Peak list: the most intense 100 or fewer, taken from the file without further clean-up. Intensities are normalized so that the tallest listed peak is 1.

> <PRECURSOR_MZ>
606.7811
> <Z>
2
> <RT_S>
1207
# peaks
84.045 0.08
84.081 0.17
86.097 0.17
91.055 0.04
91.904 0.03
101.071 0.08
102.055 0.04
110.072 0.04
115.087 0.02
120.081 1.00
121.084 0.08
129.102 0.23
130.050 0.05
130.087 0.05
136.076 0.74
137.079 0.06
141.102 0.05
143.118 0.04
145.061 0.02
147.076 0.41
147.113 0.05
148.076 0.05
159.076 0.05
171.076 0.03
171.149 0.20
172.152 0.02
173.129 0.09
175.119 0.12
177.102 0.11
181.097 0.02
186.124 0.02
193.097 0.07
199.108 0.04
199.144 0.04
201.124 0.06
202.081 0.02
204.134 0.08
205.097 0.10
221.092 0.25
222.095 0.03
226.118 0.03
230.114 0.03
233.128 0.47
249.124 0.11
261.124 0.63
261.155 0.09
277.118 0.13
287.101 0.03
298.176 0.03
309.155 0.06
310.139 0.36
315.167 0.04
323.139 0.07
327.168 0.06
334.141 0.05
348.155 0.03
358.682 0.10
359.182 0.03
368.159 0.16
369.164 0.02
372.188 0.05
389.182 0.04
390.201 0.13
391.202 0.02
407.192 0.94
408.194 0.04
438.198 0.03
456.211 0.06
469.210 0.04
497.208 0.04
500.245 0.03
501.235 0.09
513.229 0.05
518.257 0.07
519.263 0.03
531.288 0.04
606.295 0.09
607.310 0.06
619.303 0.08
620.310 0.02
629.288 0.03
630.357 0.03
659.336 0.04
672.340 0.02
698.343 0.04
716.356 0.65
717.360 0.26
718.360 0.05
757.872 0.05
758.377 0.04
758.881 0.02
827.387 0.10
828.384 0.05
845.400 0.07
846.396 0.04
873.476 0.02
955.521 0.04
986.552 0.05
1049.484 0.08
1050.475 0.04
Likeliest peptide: YGFEPTQE[Carbamidomethyl]GK, 75%
Precursor neutral mass: 1211.548 Da
Peak assignments:
y1 147.113
y2 204.134
y3 390.201
y4 518.257
y5 619.303
y6 716.356
y6(2+) 358.682
y7 845.400
y9 1049.484
b2 221.092
b3 368.159
b4 497.208
y1-18 129.102
y1-17 130.087
y2-18 186.124
y3-18 372.188
y4-18 500.245
y4-17 501.235
y6-18 698.343
y7-18 827.387
a2 193.097
a4 469.210
int(PTQ-18) 309.155
int(PTQ) 327.168
int(GFE) 334.141
int(EPTQ) 456.211
int(PTQE[Carbamidomethyl]) 513.229
imm E-18 84.045
imm K-17 84.081
imm Q 101.071
imm E 102.055
imm F 120.081
imm Y 136.076
imm F 13C 121.084
imm Y 13C 137.079
b2 13C 222.095
y6(2+) 13C 359.182
b3 13C 369.164
y3 13C 391.202
y4 13C 519.263
y5 13C 620.310
y6 13C 717.360
y6 13C2 718.360
y7-18 13C 828.384
y7 13C 846.396

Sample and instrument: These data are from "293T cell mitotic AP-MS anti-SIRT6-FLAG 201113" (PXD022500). organism=Homo sapiens. The sample: strain: HEK293T; material: cells; treatment: paclitaxel (mitotic arrest); time: mitosis; medium: DMEM with 10% fetal bovine serum; extract: anti-FLAG immunoprecipitation, in-gel digest. Proteins were proteolysed with trypsin. Instrument: Q Exactive HF; fragmentation: HCD.